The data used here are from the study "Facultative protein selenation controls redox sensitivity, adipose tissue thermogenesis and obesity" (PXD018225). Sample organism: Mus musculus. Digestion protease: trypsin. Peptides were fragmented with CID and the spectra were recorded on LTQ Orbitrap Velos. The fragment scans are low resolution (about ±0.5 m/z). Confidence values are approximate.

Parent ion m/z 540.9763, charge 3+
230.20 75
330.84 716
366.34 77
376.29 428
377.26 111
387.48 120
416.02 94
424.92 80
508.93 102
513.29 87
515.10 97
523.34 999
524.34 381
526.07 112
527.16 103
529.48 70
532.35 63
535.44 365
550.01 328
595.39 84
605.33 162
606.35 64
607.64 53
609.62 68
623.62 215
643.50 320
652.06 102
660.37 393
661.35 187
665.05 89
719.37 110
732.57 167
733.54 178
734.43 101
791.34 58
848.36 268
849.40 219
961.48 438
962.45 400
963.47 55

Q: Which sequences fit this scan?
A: [TMT6plex]-GGFNWGLHFK[TMT6plex] (0.99)

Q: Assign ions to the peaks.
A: 376.29: y1 +K[TMT6plex] | 523.34: y2 +F | 660.37: y3 +H | 330.84: y3(2+) | 508.93: y6(2+) +WGL | 605.33: b4 | 791.34: b5 +W | 848.36: b6 +G | 424.92: b6(2+) | 961.48: b7 +L | 550.01: b8(2+) +H | 623.62: b9(2+) +F | 387.48: y4(2+) or b5-H2O(2+) | 416.02: y5(2+) or b6-H2O(2+) | 377.26: y1 M+1 | 524.34: y2 M+1 | 606.35: b4 M+1 | 661.35: y3 M+1

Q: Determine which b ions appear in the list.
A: b4, b5, b6, b7, b8 and b9.

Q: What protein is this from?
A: Polypeptide N-acetylgalactosaminyltransferase 11 (Galnt11, Q921L8), residues 292 to 301.

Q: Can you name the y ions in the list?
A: y1, y2, y3 and y6.

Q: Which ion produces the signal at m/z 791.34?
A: Ion: b5. m/z: 791.34. Corresponds to the first 5 residues (GGFNW), charge 1+.